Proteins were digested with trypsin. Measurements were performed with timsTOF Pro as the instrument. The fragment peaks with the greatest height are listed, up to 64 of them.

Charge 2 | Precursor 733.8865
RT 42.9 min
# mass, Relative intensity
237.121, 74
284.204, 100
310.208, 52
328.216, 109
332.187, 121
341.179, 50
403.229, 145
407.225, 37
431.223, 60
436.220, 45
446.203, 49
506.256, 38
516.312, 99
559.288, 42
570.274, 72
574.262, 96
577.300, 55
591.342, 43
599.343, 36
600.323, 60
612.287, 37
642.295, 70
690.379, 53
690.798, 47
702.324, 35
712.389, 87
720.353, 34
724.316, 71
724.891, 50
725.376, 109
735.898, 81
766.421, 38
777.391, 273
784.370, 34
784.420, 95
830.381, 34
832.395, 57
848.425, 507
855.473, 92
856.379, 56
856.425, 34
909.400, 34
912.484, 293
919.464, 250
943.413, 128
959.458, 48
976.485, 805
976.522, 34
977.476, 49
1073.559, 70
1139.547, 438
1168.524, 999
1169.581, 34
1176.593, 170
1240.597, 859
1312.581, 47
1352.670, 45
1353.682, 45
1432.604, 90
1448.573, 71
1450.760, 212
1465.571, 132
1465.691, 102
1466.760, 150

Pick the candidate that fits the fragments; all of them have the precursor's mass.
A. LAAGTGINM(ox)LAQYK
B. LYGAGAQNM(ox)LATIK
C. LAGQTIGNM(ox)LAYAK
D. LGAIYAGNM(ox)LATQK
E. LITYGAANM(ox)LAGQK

E: LITYGAANM(ox)LAGQK. b and y ions matched to peaks: 1 for A, 1 for B, 1 for C, 1 for D and 11 for E.

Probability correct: 99%
Fragment assignments: y4 (403.229) | y5 (516.312) | y7 (777.391) | y8 (848.425) | y9 (919.464) | y10 (976.485) | y11 (1139.547) | y11(2+) (570.274) | y12 (1240.597) | y13 (1353.682) | b7 (690.379) | y10-CH4SO (912.484) | y10-NH3 (959.458) | y12-CH4SO (1176.593) | y12-NH3(2+) (612.287) | b3-H2O (310.208) | p-NH3(2+) (725.376) | p (1466.760) | ANM(ox)L internal (446.203)